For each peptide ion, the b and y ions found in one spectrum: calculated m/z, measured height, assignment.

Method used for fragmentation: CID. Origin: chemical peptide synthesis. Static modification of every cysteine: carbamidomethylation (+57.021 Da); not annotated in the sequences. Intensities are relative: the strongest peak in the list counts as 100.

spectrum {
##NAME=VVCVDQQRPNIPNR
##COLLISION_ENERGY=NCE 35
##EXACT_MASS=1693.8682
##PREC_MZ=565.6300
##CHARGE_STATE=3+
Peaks
m=175.119 i=1 "y1"
m=193.611 i=1 "y3(2+)"
m=199.144 i=5 "b2"
m=250.153 i=1 "y4(2+)"
m=289.162 i=1 "y2"
m=307.174 i=1 "y5(2+)"
m=355.701 i=1 "y6(2+)"
m=359.175 i=5 "b3"
m=386.215 i=1 "y3"
m=433.751 i=3 "y7(2+)"
m=458.243 i=2 "b4"
m=493.248 i=4 "b8(2+)"
m=497.781 i=4 "y8(2+)"
m=561.810 i=1 "y9(2+)"
m=573.270 i=1 "b5"
m=598.796 i=1 "b10(2+)"
m=613.342 i=1 "y5"
m=619.323 i=11 "y10(2+)"
m=655.338 i=1 "b11(2+)"
m=668.858 i=21 "y11(2+)"
m=701.329 i=1 "b6"
m=703.864 i=1 "b12(2+)"
m=710.394 i=2 "y6"
m=748.873 i=100 "y12(2+)"
m=760.886 i=1 "b13(2+)"
m=798.407 i=3 "y13(2+)"
m=829.387 i=1 "b7"
m=985.488 i=1 "b8"
m=1196.584 i=1 "b10"
}

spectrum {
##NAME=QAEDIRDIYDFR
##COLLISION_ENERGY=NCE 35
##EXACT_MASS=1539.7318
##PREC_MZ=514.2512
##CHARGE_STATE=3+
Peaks
m=175.119 i=4 "y1"
m=200.103 i=1 "b2"
m=219.111 i=1 "y3(2+)"
m=300.642 i=4 "y4(2+)"
m=322.187 i=8 "y2"
m=329.146 i=1 "b3"
m=357.182 i=6 "b6(2+)"
m=357.184 i=6 "y5(2+)"
m=414.696 i=2 "b7(2+)"
m=414.698 i=2 "y6(2+)"
m=437.214 i=8 "y3"
m=444.173 i=9 "b4"
m=471.238 i=6 "b8(2+)"
m=492.749 i=15 "y7(2+)"
m=549.291 i=100 "y8(2+)"
m=557.257 i=2 "b5"
m=600.278 i=23 "y4"
m=606.804 i=6 "y9(2+)"
m=610.283 i=2 "b10(2+)"
m=671.325 i=7 "y10(2+)"
m=683.817 i=1 "b11(2+)"
m=706.844 i=2 "y11(2+)"
m=713.358 i=3 "b6"
m=713.362 i=3 "y5"
m=828.385 i=1 "b7"
m=828.389 i=1 "y6"
m=941.469 i=1 "b8"
}

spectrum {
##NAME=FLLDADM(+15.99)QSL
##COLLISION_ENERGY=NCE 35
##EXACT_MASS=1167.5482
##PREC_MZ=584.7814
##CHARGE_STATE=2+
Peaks
m=219.134 i=27 "y2"
m=261.160 i=48 "b2"
m=347.193 i=14 "y3"
m=374.244 i=46 "b3"
m=489.271 i=30 "b4"
m=494.228 i=63 "y4"
m=560.308 i=72 "b5"
m=609.255 i=69 "y5"
m=675.335 i=85 "b6"
m=680.292 i=29 "y6"
m=795.319 i=100 "y7"
m=822.370 i=20 "b7"
m=908.403 i=15 "y8"
m=950.429 i=54 "b8"
m=1021.487 i=3 "y9"
m=1037.461 i=55 "b9"
}

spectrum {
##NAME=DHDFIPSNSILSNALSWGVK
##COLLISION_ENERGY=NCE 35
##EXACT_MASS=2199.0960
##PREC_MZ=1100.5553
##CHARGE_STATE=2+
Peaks
m=368.120 i=7 "b3"
m=489.282 i=1 "y4"
m=515.188 i=15 "b4"
m=576.314 i=3 "y5"
m=594.343 i=1 "y11(2+)"
m=620.304 i=1 "b11(2+)"
m=628.273 i=31 "b5"
m=637.859 i=1 "y12(2+)"
m=663.820 i=1 "b12(2+)"
m=689.398 i=1 "y6"
m=694.880 i=1 "y13(2+)"
m=725.325 i=1 "b6"
m=738.396 i=1 "y14(2+)"
m=756.360 i=1 "b14(2+)"
m=760.435 i=1 "y7"
m=786.923 i=2 "y15(2+)"
m=812.357 i=1 "b7"
m=843.465 i=1 "y16(2+)"
m=856.418 i=1 "b16(2+)"
m=874.478 i=3 "y8"
m=916.999 i=1 "y17(2+)"
m=926.400 i=2 "b8"
m=949.458 i=1 "b17(2+)"
m=961.510 i=6 "y9"
m=974.512 i=1 "y18(2+)"
m=977.968 i=1 "b18(2+)"
m=1013.432 i=1 "b9"
m=1027.503 i=2 "b19(2+)"
m=1043.042 i=7 "y19(2+)"
m=1074.594 i=6 "y10"
m=1126.516 i=1 "b10"
m=1187.678 i=2 "y11"
m=1239.600 i=4 "b11"
m=1274.710 i=3 "y12"
m=1326.632 i=1 "b12"
m=1388.753 i=2 "y13"
m=1440.675 i=1 "b13"
m=1475.785 i=2 "y14"
m=1511.713 i=1 "b14"
m=1572.838 i=100 "y15"
m=1624.797 i=3 "b15"
m=1685.922 i=5 "y16"
m=1711.829 i=1 "b16"
m=1832.990 i=3 "y17"
m=1897.908 i=2 "b17"
m=1948.017 i=2 "y18"
m=1954.929 i=1 "b18"
}

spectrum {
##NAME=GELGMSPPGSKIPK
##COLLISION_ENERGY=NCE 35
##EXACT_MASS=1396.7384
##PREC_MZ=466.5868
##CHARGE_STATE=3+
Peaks
m=147.113 i=1 "y1"
m=179.128 i=1 "y3(2+)"
m=187.071 i=23 "b2"
m=243.176 i=1 "y4(2+)"
m=244.166 i=1 "y2"
m=286.692 i=1 "y5(2+)"
m=300.155 i=19 "b3"
m=357.177 i=7 "b4"
m=357.250 i=7 "y3"
m=412.255 i=11 "y8(2+)"
m=455.771 i=45 "y9(2+)"
m=488.217 i=9 "b5"
m=521.255 i=27 "b11(2+)"
m=521.292 i=27 "y10(2+)"
m=549.802 i=90 "y11(2+)"
m=572.377 i=1 "y5"
m=575.249 i=3 "b6"
m=577.797 i=1 "b12(2+)"
m=606.344 i=100 "y12(2+)"
m=626.324 i=1 "b13(2+)"
m=629.398 i=1 "y6"
m=670.866 i=1 "y13(2+)"
m=672.302 i=1 "b7"
m=726.451 i=1 "y7"
m=769.355 i=1 "b8"
m=823.504 i=1 "y8"
m=826.376 i=1 "b9"
m=910.536 i=1 "y9"
m=1041.503 i=1 "b11"
m=1041.576 i=1 "y10"
}

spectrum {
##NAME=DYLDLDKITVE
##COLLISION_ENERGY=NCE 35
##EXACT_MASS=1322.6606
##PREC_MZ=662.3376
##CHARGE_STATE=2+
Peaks
m=247.129 i=33 "y2"
m=279.098 i=18 "b2"
m=295.181 i=1 "y5(2+)"
m=348.177 i=15 "y3"
m=392.182 i=12 "b3"
m=409.237 i=1 "y7(2+)"
m=432.211 i=1 "b7(2+)"
m=461.261 i=7 "y4"
m=507.209 i=17 "b4"
m=523.292 i=15 "y9(2+)"
m=539.277 i=17 "b9(2+)"
m=588.811 i=67 "b10(2+)"
m=589.356 i=67 "y5"
m=604.824 i=3 "y10(2+)"
m=620.293 i=30 "b5"
m=704.383 i=41 "y6"
m=735.320 i=23 "b6"
m=817.467 i=22 "y7"
m=863.415 i=15 "b7"
m=932.494 i=42 "y8"
m=976.499 i=62 "b8"
m=1045.578 i=27 "y9"
m=1077.546 i=100 "b9"
m=1176.615 i=64 "b10"
}

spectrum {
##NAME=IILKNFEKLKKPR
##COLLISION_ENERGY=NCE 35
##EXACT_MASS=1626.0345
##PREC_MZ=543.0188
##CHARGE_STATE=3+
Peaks
m=175.119 i=8 "y1"
m=227.175 i=14 "b2"
m=272.172 i=5 "y2"
m=321.227 i=5 "y5(2+)"
m=340.259 i=3 "b3"
m=365.237 i=2 "b6(2+)"
m=385.274 i=16 "y6(2+)"
m=400.267 i=13 "y3"
m=449.795 i=3 "y7(2+)"
m=493.805 i=5 "b8(2+)"
m=523.329 i=11 "y8(2+)"
m=528.362 i=29 "y4"
m=550.347 i=2 "b9(2+)"
m=580.351 i=46 "y9(2+)"
m=582.397 i=2 "b5"
m=614.395 i=8 "b10(2+)"
m=641.446 i=17 "y5"
m=644.398 i=31 "y10(2+)"
m=678.442 i=7 "b11(2+)"
m=700.940 i=100 "y11(2+)"
m=729.466 i=3 "b6"
m=757.482 i=18 "y12(2+)"
m=769.541 i=5 "y6"
m=858.508 i=6 "b7"
m=898.583 i=1 "y7"
m=986.603 i=3 "b8"
m=1045.652 i=1 "y8"
m=1099.687 i=1 "b9"
m=1159.695 i=1 "y9"
m=1227.782 i=1 "b10"
m=1287.790 i=1 "y10"
}

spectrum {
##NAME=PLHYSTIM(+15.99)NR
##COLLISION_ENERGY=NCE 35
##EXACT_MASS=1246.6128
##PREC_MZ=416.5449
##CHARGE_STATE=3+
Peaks
m=175.119 i=4 "y1"
m=211.144 i=1 "b2"
m=218.602 i=3 "y3(2+)"
m=256.137 i=10 "b4(2+)"
m=275.144 i=16 "y4(2+)"
m=289.162 i=13 "y2"
m=299.653 i=35 "b5(2+)"
m=325.668 i=10 "y5(2+)"
m=348.203 i=19 "b3"
m=350.177 i=12 "b6(2+)"
m=369.184 i=4 "y6(2+)"
m=406.719 i=21 "b7(2+)"
m=436.197 i=100 "y3"
m=450.716 i=7 "y7(2+)"
m=480.236 i=5 "b8(2+)"
m=511.266 i=8 "b4"
m=519.245 i=4 "y8(2+)"
m=537.258 i=1 "b9(2+)"
m=549.281 i=22 "y4"
m=575.787 i=7 "y9(2+)"
m=598.298 i=7 "b5"
m=650.329 i=24 "y5"
m=699.346 i=20 "b6"
m=737.361 i=5 "y6"
m=812.430 i=1 "b7"
m=900.424 i=1 "y7"
m=959.466 i=1 "b8"
}

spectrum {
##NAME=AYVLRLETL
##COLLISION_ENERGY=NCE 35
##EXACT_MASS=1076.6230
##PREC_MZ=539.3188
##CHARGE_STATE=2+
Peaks
m=233.150 i=52 "y2"
m=235.108 i=33 "b2"
m=302.184 i=1 "b5(2+)"
m=316.192 i=1 "y5(2+)"
m=334.176 i=25 "b3"
m=358.726 i=1 "b6(2+)"
m=362.192 i=4 "y3"
m=372.734 i=1 "y6(2+)"
m=422.269 i=18 "y7(2+)"
m=423.248 i=4 "b7(2+)"
m=447.260 i=9 "b4"
m=473.771 i=62 "b8(2+)"
m=475.276 i=11 "y4"
m=503.800 i=4 "y8(2+)"
m=603.361 i=21 "b5"
m=631.377 i=25 "y5"
m=716.445 i=16 "b6"
m=744.461 i=50 "y6"
m=843.530 i=62 "y7"
m=845.488 i=100 "b7"
m=946.536 i=27 "b8"
m=1006.593 i=1 "y8"
}

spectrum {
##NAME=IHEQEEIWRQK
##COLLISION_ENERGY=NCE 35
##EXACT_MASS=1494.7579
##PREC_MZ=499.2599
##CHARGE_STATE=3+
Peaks
m=147.113 i=1 "y1"
m=190.600 i=1 "b3(2+)"
m=216.140 i=1 "y3(2+)"
m=251.150 i=31 "b2"
m=275.171 i=2 "y2"
m=309.180 i=7 "y4(2+)"
m=319.151 i=1 "b5(2+)"
m=365.722 i=26 "y5(2+)"
m=380.193 i=6 "b3"
m=383.672 i=3 "b6(2+)"
m=430.243 i=10 "y6(2+)"
m=431.272 i=10 "y3"
m=440.214 i=1 "b7(2+)"
m=508.251 i=2 "b4"
m=533.254 i=1 "b8(2+)"
m=611.304 i=5 "b9(2+)"
m=617.352 i=28 "y4"
m=623.315 i=100 "y9(2+)"
m=637.294 i=10 "b5"
m=675.333 i=9 "b10(2+)"
m=691.844 i=34 "y10(2+)"
m=730.436 i=8 "y5"
m=766.337 i=18 "b6"
m=859.478 i=2 "y6"
m=879.421 i=4 "b7"
m=988.521 i=1 "y7"
m=1065.500 i=1 "b8"
m=1116.580 i=1 "y8"
m=1221.601 i=1 "b9"
m=1245.622 i=1 "y9"
}

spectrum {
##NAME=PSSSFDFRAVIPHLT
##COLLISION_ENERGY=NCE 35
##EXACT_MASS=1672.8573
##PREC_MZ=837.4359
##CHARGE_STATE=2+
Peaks
m=272.124 i=1 "b3"
m=359.156 i=1 "b4"
m=370.208 i=3 "y3"
m=462.714 i=1 "b8(2+)"
m=467.261 i=32 "y4"
m=498.233 i=1 "b9(2+)"
m=506.225 i=1 "b5"
m=527.314 i=1 "y9(2+)"
m=547.767 i=1 "b10(2+)"
m=580.345 i=5 "y5"
m=604.309 i=2 "b11(2+)"
m=621.251 i=6 "b6"
m=652.835 i=3 "b12(2+)"
m=658.362 i=1 "y11(2+)"
m=679.414 i=1 "y6"
m=721.365 i=49 "b13(2+)"
m=745.394 i=2 "y13(2+)"
m=750.451 i=2 "y7"
m=777.907 i=77 "b14(2+)"
m=788.910 i=1 "y14(2+)"
m=906.552 i=1 "y8"
m=924.421 i=2 "b8"
m=995.458 i=2 "b9"
m=1053.620 i=9 "y9"
m=1094.526 i=12 "b10"
m=1168.647 i=2 "y10"
m=1207.611 i=100 "b11"
m=1304.663 i=1 "b12"
m=1315.716 i=1 "y11"
m=1402.748 i=1 "y12"
m=1441.722 i=1 "b13"
m=1489.780 i=1 "y13"
m=1554.806 i=1 "b14"
m=1576.812 i=1 "y14"
}

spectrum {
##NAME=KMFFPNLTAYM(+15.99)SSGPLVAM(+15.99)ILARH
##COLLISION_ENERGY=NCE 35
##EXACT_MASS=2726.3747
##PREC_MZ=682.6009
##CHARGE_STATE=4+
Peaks
m=192.111 i=1 "y3(2+)"
m=204.109 i=1 "b3(2+)"
m=260.143 i=1 "b2"
m=276.490 i=1 "y7(3+)"
m=305.195 i=1 "y5(2+)"
m=309.513 i=1 "y8(3+)"
m=312.178 i=2 "y2"
m=326.170 i=1 "b5(2+)"
m=347.208 i=1 "y9(3+)"
m=383.191 i=4 "b6(2+)"
m=383.215 i=4 "y3"
m=398.566 i=1 "y11(3+)"
m=407.211 i=4 "b3"
m=414.231 i=1 "y7(2+)"
m=427.576 i=2 "y12(3+)"
m=456.587 i=1 "y13(3+)"
m=463.766 i=1 "y8(2+)"
m=490.257 i=12 "b8(2+)"
m=496.299 i=3 "y4"
m=520.308 i=1 "y9(2+)"
m=525.776 i=11 "b9(2+)"
m=554.280 i=40 "b4"
m=568.834 i=4 "y10(2+)"
m=597.345 i=23 "y11(2+)"
m=607.307 i=11 "b10(2+)"
m=609.383 i=3 "y5"
m=640.861 i=17 "y12(2+)"
m=651.332 i=2 "b5"
m=684.377 i=3 "y13(2+)"
m=724.341 i=6 "b12(2+)"
m=725.375 i=13 "y20(3+)"
m=756.419 i=3 "y6"
m=757.895 i=79 "y14(2+)"
m=765.375 i=10 "b6"
m=767.857 i=4 "b13(2+)"
m=796.368 i=2 "b14(2+)"
m=823.420 i=2 "y22(3+)"
m=827.456 i=6 "y7"
m=839.426 i=100 "y15(2+)"
m=874.945 i=63 "y16(2+)"
m=878.459 i=12 "b7"
m=901.436 i=1 "b16(2+)"
m=925.469 i=48 "y17(2+)"
m=926.524 i=15 "y8"
m=950.970 i=1 "b17(2+)"
m=979.507 i=9 "b8"
m=986.489 i=1 "b18(2+)"
m=1039.608 i=1 "y9"
m=1050.544 i=16 "b9"
m=1087.558 i=1 "y20(2+)"
m=1116.549 i=1 "b20(2+)"
m=1136.661 i=1 "y10"
m=1193.682 i=1 "y11"
m=1208.609 i=1 "b22(2+)"
m=1213.607 i=3 "b10"
m=1234.627 i=1 "y22(2+)"
m=1280.714 i=1 "y12"
m=1286.660 i=1 "b23(2+)"
m=1300.147 i=1 "y23(2+)"
m=1360.643 i=1 "b11"
m=1367.746 i=1 "y13"
m=1514.782 i=1 "y14"
m=1591.728 i=1 "b14"
m=1677.845 i=1 "y15"
m=1688.781 i=1 "b15"
m=1748.882 i=1 "y16"
}

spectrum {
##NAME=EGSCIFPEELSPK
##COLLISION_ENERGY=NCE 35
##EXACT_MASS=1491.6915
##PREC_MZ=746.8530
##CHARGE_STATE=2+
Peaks
m=244.166 i=2 "y2"
m=274.103 i=1 "b3"
m=331.198 i=5 "y3"
m=400.213 i=1 "y7(2+)"
m=434.134 i=2 "b4"
m=444.282 i=2 "y4"
m=530.290 i=6 "y9(2+)"
m=547.218 i=9 "b5"
m=573.324 i=3 "y5"
m=610.305 i=4 "y10(2+)"
m=653.821 i=3 "y11(2+)"
m=682.332 i=1 "y12(2+)"
m=694.286 i=14 "b6"
m=702.367 i=2 "y6"
m=791.339 i=1 "b7"
m=799.420 i=100 "y7"
m=920.382 i=1 "b8"
m=946.488 i=81 "y8"
m=1049.424 i=1 "b9"
m=1059.572 i=10 "y9"
m=1162.509 i=4 "b10"
m=1219.603 i=2 "y10"
m=1249.541 i=3 "b11"
m=1306.635 i=1 "y11"
m=1363.656 i=1 "y12"
}